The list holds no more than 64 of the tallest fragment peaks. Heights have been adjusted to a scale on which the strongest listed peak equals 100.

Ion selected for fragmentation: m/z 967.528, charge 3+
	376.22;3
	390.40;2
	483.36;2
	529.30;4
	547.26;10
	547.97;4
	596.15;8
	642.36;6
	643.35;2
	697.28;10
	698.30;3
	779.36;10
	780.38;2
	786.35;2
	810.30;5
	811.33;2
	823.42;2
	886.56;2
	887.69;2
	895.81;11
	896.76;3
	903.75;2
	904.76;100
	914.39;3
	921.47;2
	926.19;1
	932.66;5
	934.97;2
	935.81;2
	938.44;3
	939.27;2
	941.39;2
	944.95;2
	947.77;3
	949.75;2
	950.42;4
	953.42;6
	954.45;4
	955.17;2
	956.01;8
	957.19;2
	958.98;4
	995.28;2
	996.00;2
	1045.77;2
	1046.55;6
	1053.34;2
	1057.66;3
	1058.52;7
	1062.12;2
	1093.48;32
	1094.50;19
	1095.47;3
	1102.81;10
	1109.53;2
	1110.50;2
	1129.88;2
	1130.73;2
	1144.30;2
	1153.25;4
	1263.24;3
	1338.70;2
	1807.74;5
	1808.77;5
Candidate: [TMT6plex]-SIVIHWQPPSSTTQNGQITGYK[TMT6plex] - firm
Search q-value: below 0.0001 | Species: Mus musculus | Residues the ladder does not order: S1-V3, W6-Q7, P8-T12, T13-Q14, G20-Y21
Peak labels: y1 at 376.22, b3 at 529.30, b7(2+) at 547.26, y3 at 596.15, b4 at 642.36, b4 iso1 at 643.35, y4 at 697.28, y4 iso1 at 698.30, b5 at 779.36, b5 iso1 at 780.38, y5 at 810.30, y5 iso1 at 811.33, y15(2+) at 904.76, y6 at 938.44, y6 iso1 at 939.27, b15(2+) at 953.42, y7 at 995.28, b17(2+) at 1045.77, b7 at 1093.48, b7 iso1 at 1094.50, b18(2+) at 1102.81, y8 at 1109.53, y8 iso1 at 1110.50, b19(2+) at 1153.25, b21(2+) at 1263.24, y10 at 1338.70, y15 at 1807.74, y15 iso1 at 1808.77

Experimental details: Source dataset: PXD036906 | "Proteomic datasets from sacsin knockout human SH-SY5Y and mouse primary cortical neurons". Taxon: Mus musculus. Protease for the digest: trypsin. The experiment used CID for fragmentation. Low-resolution MS/MS; allow 0.5 m/z on fragment masses.